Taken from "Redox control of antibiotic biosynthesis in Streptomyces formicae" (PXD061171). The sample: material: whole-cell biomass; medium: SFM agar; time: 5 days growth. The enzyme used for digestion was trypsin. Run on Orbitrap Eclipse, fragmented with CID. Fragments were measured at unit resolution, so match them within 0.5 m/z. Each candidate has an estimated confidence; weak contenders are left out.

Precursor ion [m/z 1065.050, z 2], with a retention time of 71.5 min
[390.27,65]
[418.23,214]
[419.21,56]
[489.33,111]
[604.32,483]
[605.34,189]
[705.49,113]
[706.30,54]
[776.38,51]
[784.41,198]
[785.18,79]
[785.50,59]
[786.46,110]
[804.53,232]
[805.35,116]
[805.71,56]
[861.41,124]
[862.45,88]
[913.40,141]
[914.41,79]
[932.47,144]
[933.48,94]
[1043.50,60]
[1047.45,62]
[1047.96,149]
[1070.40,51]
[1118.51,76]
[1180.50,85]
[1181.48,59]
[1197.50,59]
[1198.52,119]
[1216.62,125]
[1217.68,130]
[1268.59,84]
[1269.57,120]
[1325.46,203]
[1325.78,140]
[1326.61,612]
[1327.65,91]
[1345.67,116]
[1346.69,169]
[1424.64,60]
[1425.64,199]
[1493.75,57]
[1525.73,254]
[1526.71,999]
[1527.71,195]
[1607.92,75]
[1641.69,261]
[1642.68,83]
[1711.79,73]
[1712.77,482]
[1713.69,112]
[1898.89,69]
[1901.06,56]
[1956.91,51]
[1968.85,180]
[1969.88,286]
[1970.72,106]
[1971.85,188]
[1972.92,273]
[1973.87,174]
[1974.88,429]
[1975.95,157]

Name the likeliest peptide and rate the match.
(+304.21)-LADTVGAQGVEFNGAYGR (99%)

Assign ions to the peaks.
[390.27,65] a1
[418.23,214] b1
[419.21,56] b1 iso1
[489.33,111] b2
[604.32,483] b3
[605.34,189] b3 iso1
[705.49,113] b4
[706.30,54] b4 iso1
[776.38,51] a5
[784.41,198] y7
[785.18,79] ?
[785.50,59] ?
[786.46,110] b5-H2O
[804.53,232] b5
[805.35,116] b5 iso1
[805.71,56] ?
[861.41,124] b6
[862.45,88] b6 iso1
[913.40,141] y8
[914.41,79] ?
[932.47,144] b7
[933.48,94] b7 iso1
[1043.50,60] b8-NH3
[1047.45,62] ?
[1047.96,149] ?
[1070.40,51] ?
[1118.51,76] ?
[1180.50,85] y11-NH3
[1181.48,59] y11-NH3 iso1
[1197.50,59] y11
[1198.52,119] b10-H2O
[1216.62,125] b10
[1217.68,130] ?
[1268.59,84] y12
[1269.57,120] ?
[1325.46,203] y13
[1325.78,140] ?
[1326.61,612] ?
[1327.65,91] ?
[1345.67,116] b11
[1346.69,169] ?
[1424.64,60] y14
[1425.64,199] ?
[1493.75,57] ?
[1525.73,254] y15
[1526.71,999] ?
[1527.71,195] ?
[1607.92,75] ?
[1641.69,261] ?
[1642.68,83] ?
[1711.79,73] y17
[1712.77,482] ?
[1713.69,112] ?
[1898.89,69] ?
[1901.06,56] ?
[1956.91,51] ?
[1968.85,180] ?
[1969.88,286] ?
[1970.72,106] ?
[1971.85,188] ?
[1972.92,273] ?
[1973.87,174] ?
[1974.88,429] ?
[1975.95,157] ?